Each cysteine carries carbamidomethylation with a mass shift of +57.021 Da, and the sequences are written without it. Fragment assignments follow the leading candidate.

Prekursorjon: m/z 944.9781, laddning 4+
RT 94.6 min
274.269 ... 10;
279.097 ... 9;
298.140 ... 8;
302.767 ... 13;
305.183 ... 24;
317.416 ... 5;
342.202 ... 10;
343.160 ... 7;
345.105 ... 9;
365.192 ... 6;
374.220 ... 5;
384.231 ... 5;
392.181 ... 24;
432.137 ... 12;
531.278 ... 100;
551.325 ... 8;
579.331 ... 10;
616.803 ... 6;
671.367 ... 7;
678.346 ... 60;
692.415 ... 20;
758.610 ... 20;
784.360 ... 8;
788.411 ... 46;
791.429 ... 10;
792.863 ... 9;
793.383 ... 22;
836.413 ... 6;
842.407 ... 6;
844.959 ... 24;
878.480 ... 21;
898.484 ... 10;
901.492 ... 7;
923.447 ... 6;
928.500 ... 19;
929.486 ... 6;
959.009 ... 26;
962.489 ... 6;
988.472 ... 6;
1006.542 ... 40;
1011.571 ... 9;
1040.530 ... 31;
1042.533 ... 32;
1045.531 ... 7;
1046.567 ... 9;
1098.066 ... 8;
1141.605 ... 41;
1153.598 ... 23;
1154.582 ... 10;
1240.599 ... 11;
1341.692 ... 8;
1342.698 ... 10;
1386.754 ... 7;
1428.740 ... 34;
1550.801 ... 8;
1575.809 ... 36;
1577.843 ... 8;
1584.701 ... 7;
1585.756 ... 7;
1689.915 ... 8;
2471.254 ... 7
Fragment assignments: 305.183 y3 +ASK; 531.278 y5 +PE; 678.346 y6 +F; 791.429 y7 +I; 928.500 y8 +H; 1042.533 y9 +N; 1141.605 y10 +V; 1341.692 y12 +SI; 671.367 y12^2; 1428.740 y13 +S; 1575.809 y14 +F; 788.411 y14^2; 844.959 y15^2 +L; 901.492 y16^2 +L; 959.009 y17^2 +D; 1040.530 y18^2 +Y; 1154.582 y20^2 +DL; 579.331 b5; 692.415 b6 +L; 878.480 b8 +GE; 1006.542 b9 +Q; 1153.598 b10 +F; 1584.701 b14; 792.863 b14^2; 988.472 b17^2 +LYD; 784.360 b14-NH3^2; 279.097 internal-YD; 298.140 internal-PEA; 342.202 internal-DLL; 343.160 internal-NDL; 345.105 internal-DND; 365.192 internal-NLH; 392.181 internal-DLY; 432.137 internal-SDND; 1342.698 y12+i
Match: LTNLHLGEQFSDNDLYDLLFSSIVNHIFPEASK, 0.99
Mods: none | Chemical formula: C172H258N42O54 | Explained intensity: 77% | Bond coverage: 21 of 32 | Order not fixed by the main ion series: L1-H5, G7-E8, S11-N13, S22-I23, P29-E30, A31-K33

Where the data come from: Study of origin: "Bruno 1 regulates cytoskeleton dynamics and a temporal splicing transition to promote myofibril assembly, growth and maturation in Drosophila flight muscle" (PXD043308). In terms of species, the sample is from Drosophila melanogaster. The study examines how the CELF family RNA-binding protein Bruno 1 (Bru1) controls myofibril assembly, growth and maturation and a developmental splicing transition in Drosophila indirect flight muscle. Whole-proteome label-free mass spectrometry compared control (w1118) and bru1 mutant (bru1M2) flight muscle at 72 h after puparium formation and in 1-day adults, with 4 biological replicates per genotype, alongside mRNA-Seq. Sample details: material: flight muscle. Digestion of the proteins employed trypsin. Spectra were recorded on Q Exactive HF using HCD fragmentation.